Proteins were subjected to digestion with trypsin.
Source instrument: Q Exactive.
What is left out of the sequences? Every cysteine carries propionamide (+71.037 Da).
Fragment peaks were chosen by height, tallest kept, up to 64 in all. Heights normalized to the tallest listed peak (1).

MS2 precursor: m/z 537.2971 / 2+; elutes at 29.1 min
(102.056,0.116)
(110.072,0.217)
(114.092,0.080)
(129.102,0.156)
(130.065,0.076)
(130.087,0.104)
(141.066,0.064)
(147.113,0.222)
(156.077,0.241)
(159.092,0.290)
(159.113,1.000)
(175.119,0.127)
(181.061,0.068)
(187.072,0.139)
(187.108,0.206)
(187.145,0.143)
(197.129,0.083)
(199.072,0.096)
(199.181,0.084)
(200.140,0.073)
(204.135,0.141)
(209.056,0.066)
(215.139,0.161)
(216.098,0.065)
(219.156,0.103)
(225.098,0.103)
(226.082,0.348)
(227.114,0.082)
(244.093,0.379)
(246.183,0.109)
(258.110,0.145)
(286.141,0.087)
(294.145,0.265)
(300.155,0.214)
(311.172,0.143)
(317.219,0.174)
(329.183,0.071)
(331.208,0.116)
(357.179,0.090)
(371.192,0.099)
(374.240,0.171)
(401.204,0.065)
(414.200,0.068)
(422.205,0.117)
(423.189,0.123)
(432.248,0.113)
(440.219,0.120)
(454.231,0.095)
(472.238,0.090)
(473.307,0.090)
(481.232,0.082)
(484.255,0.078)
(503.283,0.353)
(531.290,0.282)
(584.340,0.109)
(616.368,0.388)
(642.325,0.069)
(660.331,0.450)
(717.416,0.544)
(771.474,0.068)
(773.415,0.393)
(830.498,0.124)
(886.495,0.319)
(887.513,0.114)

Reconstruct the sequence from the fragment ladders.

The precursor ion at m/z 537.2971 carries charge 2+, so its neutral mass is 1072.580 Da.

y ladder, starting at 19.018 for water plus a proton, read from the C-terminus:
y1 147.113: +128.095 = K
y2 246.183: +99.070 = V
y3 317.219: +71.036 = A
y4 432.248: +115.029 = D
y5 503.283: +71.035 = A
y6 616.368: +113.085 = L/I
y7 717.416: +101.048 = T
y8 830.498: +113.082 = L/I
Spacing between the final y ion and MH+: 243.09 = tentatively D + Q, or E + N, or G + W, order unknown

b series, read from the N-terminus, starting from a proton (1.007):
b2 244.093: +243.086 = tentatively D + Q, or E + N, or G + W, order unknown
b3 357.179: +113.086 = L/I

Together the steps give (243.086 Da)LTLADAVK, with each open stretch written as its mass. L stands for leucine or isoleucine, which have the same mass.

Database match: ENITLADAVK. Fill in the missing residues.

EN weighs 243.086, for the gap of 243.086.
Whole peptide: calculated 1072.576 Da, measured 1072.580.

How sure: 99%
Annotated peaks:
| m/z | ion |
|---|---|
| 147.11 | y1 +K |
| 246.18 | y2 +V |
| 317.22 | y3 +A |
| 432.25 | y4 +D |
| 503.28 | y5 +A |
| 616.37 | y6 +L |
| 717.42 | y7 +T |
| 830.50 | y8 +I |
| 244.09 | b2 +EN |
| 357.18 | b3 +I |
| 129.10 | y1-H2O |
| 130.09 | y1-NH3 |
| 226.08 | b2-H2O |
| 440.22 | b4-H2O |
| 102.06 | a1 |
| 216.10 | a2 |
| 329.18 | a3 |
| 258.11 | ADA internal |
| 286.14 | DAV internal |
| 300.16 | LAD internal |
| 371.19 | LADA internal |
| 401.20 | TLAD internal |
Likely also present: SVDGIQVGIGK (2+, m/z 536.80): b2 187.11, y2 204.14, y4 374.24, b5 472.24, y5 473.31, y8 771.47, y9 886.50